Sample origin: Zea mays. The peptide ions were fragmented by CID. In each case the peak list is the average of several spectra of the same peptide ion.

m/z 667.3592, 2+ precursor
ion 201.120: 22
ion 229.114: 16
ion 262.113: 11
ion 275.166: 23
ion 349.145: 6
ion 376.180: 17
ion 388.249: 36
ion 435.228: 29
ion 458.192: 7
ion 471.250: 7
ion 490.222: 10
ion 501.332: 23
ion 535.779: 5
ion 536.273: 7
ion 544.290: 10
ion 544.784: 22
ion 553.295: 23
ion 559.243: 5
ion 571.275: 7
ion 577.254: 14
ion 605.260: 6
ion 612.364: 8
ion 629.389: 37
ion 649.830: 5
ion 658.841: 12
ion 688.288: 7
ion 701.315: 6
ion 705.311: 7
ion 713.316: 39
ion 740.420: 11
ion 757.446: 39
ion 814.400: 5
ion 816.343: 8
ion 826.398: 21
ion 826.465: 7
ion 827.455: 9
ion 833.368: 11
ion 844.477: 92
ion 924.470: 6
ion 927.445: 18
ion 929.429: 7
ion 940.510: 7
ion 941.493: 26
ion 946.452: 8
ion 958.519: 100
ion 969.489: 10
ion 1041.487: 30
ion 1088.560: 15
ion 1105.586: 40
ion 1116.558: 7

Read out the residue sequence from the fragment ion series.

Precursor m/z 667.3592 at 2+ works out to 1332.704 Da neutral mass.

For the y series, read from the C-terminus and start from water plus a proton (19.018):
y 275.166: +256.148 = possibly K + Q (order not shown)
y 388.249: +113.083 = L/I
y 501.332: +113.083 = L/I
y 629.389: +128.057 = Q
y 757.446: +128.057 = Q
y 844.477: +87.031 = S
y 958.519: +114.042 = N
y 1105.586: +147.067 = F
Remainder from the last y ion to MH+: 228.13 = possibly D + L/I, or E + V (order not shown)

In the b series, reading runs from the N-terminus and begins at a proton (1.007):
b2 229.114: +228.107 = possibly D + L/I, or E + V, or M + P (order not shown)
b3 376.180: +147.066 = F
b4 490.222: +114.042 = N
b5 577.254: +87.032 = S
b6 705.311: +128.057 = Q
b7 833.368: +128.057 = Q
b8 946.452: +113.084 = L/I
b10 1116.558: +170.106 = possibly A + V, or G + L/I (order not shown)
From the final b ion to the full peptide (MH+, water subtracted): 199.14 = possibly A + K (order not shown)

b 1116.558 plus y 275.166 differs from the neutral mass plus two protons by 57.01 = G

Together the steps give <gap 228.107>FNSQQLLG<gap 199.14>, with each open stretch written as its mass. Any L could be I.

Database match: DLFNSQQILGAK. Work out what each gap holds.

DL weighs 228.111, for the gap of 228.107.
AK weighs 199.132, for the gap of 199.14.
Total: 1332.704 Da calculated, 1332.704 Da from the precursor.

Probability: 99%
Explained peaks: 201.12 (a2), 229.11 (b2), 262.11 (int. FN), 275.17 (y3), 349.15 (int. FNS), 376.18 (b3), 388.25 (y4), 458.19 (int. NSQQ), 471.25 (y9-NH3²⁺), 490.22 (b4), 501.33 (y5), 544.29 (y10-H2O²⁺), 544.78 (y10-NH3²⁺), 553.30 (y10²⁺), 559.24 (b5-H2O), 577.25 (b5), 612.36 (y6-NH3), 629.39 (y6), 658.84 (parent-NH3²⁺), 688.29 (b6-NH3), 705.31 (b6), 740.42 (y7-NH3), 757.45 (y7), 816.34 (b7-NH3), 826.47 (y8-H2O), 827.46 (y8-NH3), 833.37 (b7), 844.48 (y8), 929.43 (b8-NH3), 940.51 (y9-H2O), 941.49 (y9-NH3), 946.45 (b8), 958.52 (y9), 1088.56 (y10-NH3), 1105.59 (y10), 1116.56 (b10)